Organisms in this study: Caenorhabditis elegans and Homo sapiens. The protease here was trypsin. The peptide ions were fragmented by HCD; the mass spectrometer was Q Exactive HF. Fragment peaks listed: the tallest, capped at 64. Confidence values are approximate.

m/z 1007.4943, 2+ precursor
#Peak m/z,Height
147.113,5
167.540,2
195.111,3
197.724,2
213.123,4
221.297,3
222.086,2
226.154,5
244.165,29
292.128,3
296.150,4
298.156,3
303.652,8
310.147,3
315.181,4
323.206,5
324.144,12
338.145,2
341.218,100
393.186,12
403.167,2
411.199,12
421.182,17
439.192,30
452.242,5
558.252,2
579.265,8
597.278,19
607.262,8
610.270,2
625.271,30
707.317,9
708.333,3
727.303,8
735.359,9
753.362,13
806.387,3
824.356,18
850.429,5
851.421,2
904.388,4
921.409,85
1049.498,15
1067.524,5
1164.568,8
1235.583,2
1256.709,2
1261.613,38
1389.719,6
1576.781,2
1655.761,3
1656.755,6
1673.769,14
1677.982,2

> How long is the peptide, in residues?
17 amino acid residues.

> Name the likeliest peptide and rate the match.
ETAHWKPPPWNDVDPPK
Match confidence: 99%

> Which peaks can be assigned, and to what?
147.113 [y1] | 195.111 [int PP] | 226.154 [y2-H2O] | 244.165 [y2] | 296.150 [int HW-CO] | 315.181 [int WK] | 323.206 [y3-H2O] | 324.144 [int HW] | 341.218 [y3] | 411.199 [a4] | 421.182 [b4-H2O] | 439.192 [b4] | 452.242 [int HWK] | 597.278 [a5] | 607.262 [b5-H2O] | 625.271 [b5] | 707.317 [int PPPWND] | 727.303 [int PWNDVD] | 735.359 [b6-H2O] | 753.362 [b6] | 850.429 [b7] | 1049.498 [y9-H2O] | 1067.524 [y9] | 1164.568 [y10] | 1261.613 [y11] | 1389.719 [y12] | 1655.761 [b14-H2O] | 1656.755 [b14-NH3] | 1673.769 [b14]